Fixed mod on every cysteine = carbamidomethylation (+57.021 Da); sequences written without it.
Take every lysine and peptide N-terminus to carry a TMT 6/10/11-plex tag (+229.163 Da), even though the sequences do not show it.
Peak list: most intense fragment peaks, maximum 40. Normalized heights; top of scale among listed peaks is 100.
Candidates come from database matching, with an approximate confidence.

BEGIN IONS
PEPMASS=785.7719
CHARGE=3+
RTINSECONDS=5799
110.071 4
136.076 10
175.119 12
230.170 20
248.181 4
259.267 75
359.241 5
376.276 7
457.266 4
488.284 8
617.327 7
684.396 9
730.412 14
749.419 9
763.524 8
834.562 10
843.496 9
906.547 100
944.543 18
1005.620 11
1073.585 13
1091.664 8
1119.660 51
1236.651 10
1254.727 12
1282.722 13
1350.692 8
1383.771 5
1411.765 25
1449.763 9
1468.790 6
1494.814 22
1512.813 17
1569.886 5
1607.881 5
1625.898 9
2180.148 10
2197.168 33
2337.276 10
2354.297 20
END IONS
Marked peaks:
175.119 y1
359.241 y3
488.284 y4
617.327 y5
730.412 y6
843.496 y7
944.543 y8
1073.585 y9
1236.651 y10
1350.692 y11
1449.763 y12
906.547 b4
1005.620 b5
1119.660 b6
1282.722 b7
1411.765 b8
1512.813 b9
1625.898 b10
1494.814 b9-18
1607.881 b10-18
763.524 a3
1091.664 a6
1254.727 a7
1383.771 a8
457.266 internal ETLI
136.076 imm Y
230.170 whole tag
Best hit: KGFDVNYETLIEEIAR
Reliability: 99%
Not ruled out: none found
Modified residues: only the fixed ones | Calculated mass: 2354.2888 Da | Error: +2.2 ppm | Explained intensity: 68% | Backbone bonds with an ion: 11 of 15 | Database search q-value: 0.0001 | Species: Bacillus subtilis | Measured neutral mass: 2354.294 Da

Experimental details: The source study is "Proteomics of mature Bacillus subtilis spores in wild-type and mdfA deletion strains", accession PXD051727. The sample is from Bacillus subtilis PY79. Conditions of this sample: strain: PY79; material: mature spores; extract: high pH reversed-phase peptide fraction; fraction: 5. Enzymatic digestion was performed using trypsin. These spectra were measured on Orbitrap Fusion.